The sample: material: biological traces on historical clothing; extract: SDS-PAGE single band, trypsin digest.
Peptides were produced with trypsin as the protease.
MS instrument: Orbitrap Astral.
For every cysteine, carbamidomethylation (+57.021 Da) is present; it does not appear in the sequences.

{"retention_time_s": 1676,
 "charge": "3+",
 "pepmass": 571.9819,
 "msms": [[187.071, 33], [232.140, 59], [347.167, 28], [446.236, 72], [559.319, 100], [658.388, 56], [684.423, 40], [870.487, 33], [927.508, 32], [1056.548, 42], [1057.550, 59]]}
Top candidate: RLIMGLADGEVLVDGR, near certain
Modifications: none | Calculated mass: 1712.9243 Da | Intensity explained: 89% | Observed mass: 1712.924 Da
Ion assignments: 187.071 int AD | 232.140 y2 | 347.167 y3 | 446.236 y4 | 559.319 y5 | 658.388 y6 | 684.423 b6 | 870.487 b8 | 927.508 b9 | 1056.548 b10